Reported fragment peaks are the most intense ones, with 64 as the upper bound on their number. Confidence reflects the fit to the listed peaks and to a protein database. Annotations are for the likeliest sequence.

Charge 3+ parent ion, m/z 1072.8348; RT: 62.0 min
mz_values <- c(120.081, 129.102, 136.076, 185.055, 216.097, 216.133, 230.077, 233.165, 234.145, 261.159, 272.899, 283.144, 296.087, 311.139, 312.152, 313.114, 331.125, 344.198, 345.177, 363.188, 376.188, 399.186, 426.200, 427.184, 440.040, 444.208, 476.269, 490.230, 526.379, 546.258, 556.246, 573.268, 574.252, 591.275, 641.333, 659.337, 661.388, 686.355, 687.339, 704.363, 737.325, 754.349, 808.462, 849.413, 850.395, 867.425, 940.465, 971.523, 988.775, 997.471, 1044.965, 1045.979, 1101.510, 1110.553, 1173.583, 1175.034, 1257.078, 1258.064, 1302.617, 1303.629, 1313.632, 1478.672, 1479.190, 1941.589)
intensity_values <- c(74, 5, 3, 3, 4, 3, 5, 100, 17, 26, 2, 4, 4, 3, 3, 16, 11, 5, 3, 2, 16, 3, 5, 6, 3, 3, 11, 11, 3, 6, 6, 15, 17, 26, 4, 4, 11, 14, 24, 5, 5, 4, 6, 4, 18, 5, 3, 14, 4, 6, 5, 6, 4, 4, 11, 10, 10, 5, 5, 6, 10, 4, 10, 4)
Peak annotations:
234.145 → y2 +SK
363.188 → y3 +E
476.269 → y4 +L
661.388 → y6 +GK
808.462 → y7 +F
971.523 → y8 +Y
1173.583 → y10 +SD
1302.617 → y11 +E
1044.965 → y18²⁺
1101.510 → y19²⁺ +I
1175.034 → y20²⁺ +F
261.159 → b2 +FI
376.188 → b3 +D
490.230 → b4 +N
591.275 → b5 +T
704.363 → b6 +L
867.425 → b7 +Y
129.102 → y1-H2O
216.133 → y2-H2O
345.177 → y3-H2O
573.268 → b5-H2O
574.252 → b5-NH3
686.355 → b6-H2O
687.339 → b6-NH3
849.413 → b7-H2O
850.395 → b7-NH3
997.471 → b8-NH3
1110.553 → b9-NH3
233.165 → a2
216.097 → int NT
230.077 → int DN
283.144 → int YF-CO
311.139 → int YF
313.114 → int DNT-H2O
331.125 → int DNT
444.208 → int IDNT
120.081 → F immonium
136.076 → Y immonium
1303.629 → y11 iso1
Ranked matches:
1. FIDNTLYFIAEDDENLESDYFGKLESK picked at isotope +1 - 90%
Molecular formula: C146H211N31O51; Measured neutral mass: 3215.483 Da (M+1 peak); Order taken from the database: F1-I2, A10-L16, S18-D19, G22-K23, S26-K27

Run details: Sampled organism(s): Homo sapiens. For digestion, trypsin was used. How were the ions fragmented? By HCD.